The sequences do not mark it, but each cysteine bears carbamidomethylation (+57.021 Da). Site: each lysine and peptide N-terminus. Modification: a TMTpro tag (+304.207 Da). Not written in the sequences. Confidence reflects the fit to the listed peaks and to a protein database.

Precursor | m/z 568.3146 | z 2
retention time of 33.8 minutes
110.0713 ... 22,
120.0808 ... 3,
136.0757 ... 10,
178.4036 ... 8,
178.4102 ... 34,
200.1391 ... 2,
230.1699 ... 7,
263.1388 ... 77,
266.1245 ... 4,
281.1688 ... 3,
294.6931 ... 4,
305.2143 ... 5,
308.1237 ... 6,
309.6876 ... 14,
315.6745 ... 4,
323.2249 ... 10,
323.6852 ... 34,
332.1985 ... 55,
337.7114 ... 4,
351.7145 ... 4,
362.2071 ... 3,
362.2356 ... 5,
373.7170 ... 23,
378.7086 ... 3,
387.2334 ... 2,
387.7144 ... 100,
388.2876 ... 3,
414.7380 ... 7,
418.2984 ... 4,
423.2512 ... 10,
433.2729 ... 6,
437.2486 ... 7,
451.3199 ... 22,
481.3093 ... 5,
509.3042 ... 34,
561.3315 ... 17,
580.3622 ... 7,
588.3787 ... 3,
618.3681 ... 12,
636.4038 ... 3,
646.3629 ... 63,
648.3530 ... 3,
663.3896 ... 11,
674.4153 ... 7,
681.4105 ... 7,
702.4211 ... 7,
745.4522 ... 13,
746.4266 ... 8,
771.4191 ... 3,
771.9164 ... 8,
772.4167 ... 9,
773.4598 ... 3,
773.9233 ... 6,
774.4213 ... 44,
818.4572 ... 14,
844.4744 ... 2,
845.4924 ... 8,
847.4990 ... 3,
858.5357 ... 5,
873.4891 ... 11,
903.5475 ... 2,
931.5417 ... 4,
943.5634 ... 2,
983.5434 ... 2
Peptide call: GFHQVPF
Posterior probability: 0.85
Mods: only the fixed ones | Molecular formula: C49[13C]7H79N11[15N]2O12 | Calculated monoisotopic mass: 1134.6147 Da | Intensity explained: 50% | Cleavages seen: 5 of 6 | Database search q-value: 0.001 | Specificity: one end was not made by the enzyme | Residues whose order the peaks leave open: P6-F7
What each peak is:
110.0713 ... 22 = immonium H,
120.0808 ... 3 = immonium F,
136.0757 ... 10 = none,
178.4036 ... 8 = none,
178.4102 ... 34 = none,
200.1391 ... 2 = none,
230.1699 ... 7 = none,
263.1388 ... 77 = y2,
266.1245 ... 4 = int HQ,
281.1688 ... 3 = none,
294.6931 ... 4 = none,
305.2143 ... 5 = intact tag,
308.1237 ... 6 = none,
309.6876 ... 14 = none,
315.6745 ... 4 = none,
323.2249 ... 10 = none,
323.6852 ... 34 = none,
332.1985 ... 55 = none,
337.7114 ... 4 = none,
351.7145 ... 4 = none,
362.2071 ... 3 = y3,
362.2356 ... 5 = b1,
373.7170 ... 23 = none,
378.7086 ... 3 = b4-H2O++,
387.2334 ... 2 = none,
387.7144 ... 100 = b4++,
388.2876 ... 3 = none,
414.7380 ... 7 = none,
418.2984 ... 4 = none,
423.2512 ... 10 = none,
433.2729 ... 6 = none,
437.2486 ... 7 = b5++,
451.3199 ... 22 = none,
481.3093 ... 5 = a2,
509.3042 ... 34 = b2,
561.3315 ... 17 = none,
580.3622 ... 7 = none,
588.3787 ... 3 = none,
618.3681 ... 12 = a3,
636.4038 ... 3 = none,
646.3629 ... 63 = b3,
648.3530 ... 3 = none,
663.3896 ... 11 = none,
674.4153 ... 7 = none,
681.4105 ... 7 = none,
702.4211 ... 7 = none,
745.4522 ... 13 = none,
746.4266 ... 8 = a4,
771.4191 ... 3 = none,
771.9164 ... 8 = none,
772.4167 ... 9 = none,
773.4598 ... 3 = none,
773.9233 ... 6 = none,
774.4213 ... 44 = b4,
818.4572 ... 14 = none,
844.4744 ... 2 = none,
845.4924 ... 8 = a5,
847.4990 ... 3 = none,
858.5357 ... 5 = none,
873.4891 ... 11 = b5,
903.5475 ... 2 = none,
931.5417 ... 4 = none,
943.5634 ... 2 = none,
983.5434 ... 2 = none

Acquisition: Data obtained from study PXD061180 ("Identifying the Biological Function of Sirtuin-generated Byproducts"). The sample derives from Homo sapiens. Recorded for this sample: strain: HCT116; material: cell lysate; extract: soluble fraction after 48-58 °C heat gradient; multiplexed treatments: water control, O-acetyl-ADP-ribose, ADP-ribose, nicotinamide, NAD, AMP (1 mM each). Protein cleavage by trypsin. Instrument and fragmentation method: Orbitrap Fusion Lumos, HCD.